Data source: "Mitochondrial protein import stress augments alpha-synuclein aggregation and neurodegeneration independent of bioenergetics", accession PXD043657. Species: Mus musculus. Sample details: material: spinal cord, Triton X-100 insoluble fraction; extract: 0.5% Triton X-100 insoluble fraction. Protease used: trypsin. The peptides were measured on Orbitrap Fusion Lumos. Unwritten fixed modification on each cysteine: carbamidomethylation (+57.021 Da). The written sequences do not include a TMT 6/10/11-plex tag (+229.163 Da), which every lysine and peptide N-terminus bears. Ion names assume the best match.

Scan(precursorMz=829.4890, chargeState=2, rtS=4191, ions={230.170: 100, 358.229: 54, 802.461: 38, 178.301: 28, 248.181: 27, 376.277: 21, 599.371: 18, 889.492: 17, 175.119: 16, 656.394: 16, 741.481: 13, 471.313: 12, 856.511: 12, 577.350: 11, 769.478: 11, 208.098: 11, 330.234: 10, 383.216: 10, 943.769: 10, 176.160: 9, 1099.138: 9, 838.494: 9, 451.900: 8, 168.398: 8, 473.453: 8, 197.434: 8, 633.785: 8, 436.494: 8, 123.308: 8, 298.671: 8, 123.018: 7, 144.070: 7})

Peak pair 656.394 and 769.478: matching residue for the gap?
For a gap of 113.084, the match is leucine or isoleucine (L/I), with residue mass 113.084.

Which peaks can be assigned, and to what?
- y1, 376.28
- y3, 577.35
- y5, 802.46
- y6, 889.49
- b1, 358.23
- b2, 471.31
- b3, 599.37
- b4, 656.39
- b5, 769.48
- b6, 856.51
- b6-H2O, 838.49
- a1, 330.23
- a5, 741.48
- intact tag, 230.17

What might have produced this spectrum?
QLQGLSPQNSK (confidence 99%)

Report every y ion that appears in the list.
y1, y3, y5 and y6.

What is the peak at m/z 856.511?
Peak at m/z 856.511, assigned b6: the first 6 residues (QLQGLS), charge 1+.

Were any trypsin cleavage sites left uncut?
No site was missed.